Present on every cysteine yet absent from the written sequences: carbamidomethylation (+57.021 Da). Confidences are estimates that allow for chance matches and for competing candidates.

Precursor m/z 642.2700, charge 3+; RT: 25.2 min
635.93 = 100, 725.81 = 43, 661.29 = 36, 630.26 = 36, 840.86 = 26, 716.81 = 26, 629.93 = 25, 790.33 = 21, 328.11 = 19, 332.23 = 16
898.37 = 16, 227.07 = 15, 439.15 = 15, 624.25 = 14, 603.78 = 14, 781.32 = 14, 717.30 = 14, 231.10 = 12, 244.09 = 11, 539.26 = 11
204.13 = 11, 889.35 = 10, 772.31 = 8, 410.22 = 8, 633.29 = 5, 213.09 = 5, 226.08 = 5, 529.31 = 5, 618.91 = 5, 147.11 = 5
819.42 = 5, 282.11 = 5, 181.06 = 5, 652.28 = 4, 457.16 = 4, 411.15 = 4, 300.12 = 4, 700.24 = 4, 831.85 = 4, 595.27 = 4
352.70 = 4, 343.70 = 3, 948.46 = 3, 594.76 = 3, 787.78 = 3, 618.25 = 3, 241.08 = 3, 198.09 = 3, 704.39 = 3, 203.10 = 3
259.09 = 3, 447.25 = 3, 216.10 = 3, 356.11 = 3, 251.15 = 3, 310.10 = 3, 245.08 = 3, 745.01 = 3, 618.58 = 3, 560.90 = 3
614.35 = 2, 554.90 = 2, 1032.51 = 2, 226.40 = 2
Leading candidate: QDTEEDEEEDEKDKGK selected as M+1 (prob. 90%)
Modified residues: none | Chemical formula: C75H118N20O39 | Intensity explained: 76% | Protein's organism: Homo sapiens | Measured neutral mass: 1923.788 Da (M+1 peak)
Peak annotations:
635.93 = 100 precursor-H2O 3+, 725.81 = 43 y12 2+, 661.29 = 36 y11 2+, 630.26 = 36 unassigned, 840.86 = 26 y14 2+, 716.81 = 26 y12-H2O 2+, 629.93 = 25 unassigned, 790.33 = 21 y13 2+, 328.11 = 19 b3-NH3, 332.23 = 16 y3
898.37 = 16 y15 2+, 227.07 = 15 b2-NH3, 439.15 = 15 unassigned, 624.25 = 14 unassigned, 603.78 = 14 y10 2+, 781.32 = 14 y13-H2O 2+, 717.30 = 14 y12-NH3 2+, 231.10 = 12 int(TE), 244.09 = 11 b2, 539.26 = 11 y9 2+
204.13 = 11 y2, 889.35 = 10 b15 2+, 772.31 = 8 unassigned, 410.22 = 8 y7 2+, 633.29 = 5 unassigned, 213.09 = 5 int(TE-H2O), 226.08 = 5 b2-H2O, 529.31 = 5 unassigned, 618.91 = 5 unassigned, 147.11 = 5 y1
819.42 = 5 y7, 282.11 = 5 unassigned, 181.06 = 5 unassigned, 652.28 = 4 y11-H2O 2+, 457.16 = 4 b4-NH3, 411.15 = 4 unassigned, 300.12 = 4 unassigned, 700.24 = 4 b6-H2O, 831.85 = 4 y14-H2O 2+, 595.27 = 4 y10-NH3 2+
352.70 = 4 y6 2+, 343.70 = 3 y6-H2O 2+, 948.46 = 3 y8, 594.76 = 3 y10-H2O 2+, 787.78 = 3 b13-H2O 2+, 618.25 = 3 unassigned, 241.08 = 3 int(EE-H2O), 198.09 = 3 unassigned, 704.39 = 3 y6, 203.10 = 3 int(TE-CO)
259.09 = 3 int(EE), 447.25 = 3 y4, 216.10 = 3 a2, 356.11 = 3 unassigned, 251.15 = 3 unassigned, 310.10 = 3 unassigned, 245.08 = 3 int(ED), 745.01 = 3 unassigned, 618.58 = 3 unassigned, 560.90 = 3 y14 3+
614.35 = 2 unassigned, 554.90 = 2 unassigned, 1032.51 = 2 unassigned, 226.40 = 2 unassigned

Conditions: Material from Homo sapiens was analysed. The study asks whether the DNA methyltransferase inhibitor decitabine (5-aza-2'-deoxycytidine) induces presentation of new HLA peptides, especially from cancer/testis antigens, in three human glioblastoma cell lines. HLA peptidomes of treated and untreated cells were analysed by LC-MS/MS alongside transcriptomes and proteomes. Sample details: material: glioblastoma cell line cells. These are HCD spectra.